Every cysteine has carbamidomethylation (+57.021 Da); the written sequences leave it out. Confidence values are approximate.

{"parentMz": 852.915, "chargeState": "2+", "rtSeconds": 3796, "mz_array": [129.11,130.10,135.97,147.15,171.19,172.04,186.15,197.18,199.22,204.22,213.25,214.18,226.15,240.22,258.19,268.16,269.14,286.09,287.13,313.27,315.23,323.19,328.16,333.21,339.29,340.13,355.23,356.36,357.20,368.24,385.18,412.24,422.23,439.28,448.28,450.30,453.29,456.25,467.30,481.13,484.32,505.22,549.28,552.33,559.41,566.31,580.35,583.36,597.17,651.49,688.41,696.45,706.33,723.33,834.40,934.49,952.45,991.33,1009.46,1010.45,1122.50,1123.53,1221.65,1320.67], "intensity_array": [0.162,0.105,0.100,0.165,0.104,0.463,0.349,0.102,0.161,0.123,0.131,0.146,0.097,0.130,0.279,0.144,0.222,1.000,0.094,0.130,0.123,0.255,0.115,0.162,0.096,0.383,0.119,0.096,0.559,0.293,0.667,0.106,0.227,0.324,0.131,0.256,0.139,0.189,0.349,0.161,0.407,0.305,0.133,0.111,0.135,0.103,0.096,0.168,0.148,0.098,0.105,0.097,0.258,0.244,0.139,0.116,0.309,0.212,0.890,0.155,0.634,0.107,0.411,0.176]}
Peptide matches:
* GNNVVVLGTQW[+31.9898]GDEGK (0.90)
Modified residues: dioxidation on W11 | Chemical formula: C72H113N21O27 | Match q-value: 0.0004 | Precursor neutral mass: 1703.815 Da
Identified fragments:
m/z 147.15: y1
m/z 204.22: y2
m/z 333.21: y3
m/z 448.28: y4
m/z 505.22: y5
m/z 723.33: y6
m/z 952.45: y8
m/z 1009.46: y9
m/z 1122.50: y10
m/z 1221.65: y11
m/z 1320.67: y12
m/z 172.04: b2
m/z 286.09: b3
m/z 385.18: b4
m/z 484.32: b5
m/z 583.36: b6
m/z 696.45: b7
m/z 129.11: y1-H2O
m/z 186.15: y2-H2O
m/z 315.23: y3-H2O
m/z 706.33: y6-NH3
m/z 834.40: y7-NH3
m/z 268.16: b3-H2O
m/z 269.14: b3-NH3
m/z 368.24: b4-NH3
m/z 467.30: b5-NH3
m/z 566.31: b6-NH3
m/z 258.19: a3
m/z 357.20: a4
m/z 456.25: a5
m/z 1010.45: y9 isotope
m/z 1123.53: y10 isotope

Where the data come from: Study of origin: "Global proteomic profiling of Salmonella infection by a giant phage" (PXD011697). This sample is of Salmonella phage SPN3US origin. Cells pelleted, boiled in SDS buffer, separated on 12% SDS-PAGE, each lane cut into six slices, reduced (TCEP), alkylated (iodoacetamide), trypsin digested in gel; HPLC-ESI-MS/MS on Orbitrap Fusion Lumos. Sample conditions: material: cells; medium: M9CA medium with glucose. Enzymatic digestion was performed using trypsin. The data come from Orbitrap Fusion Lumos. Expect fragment mass errors of up to 0.5 m/z.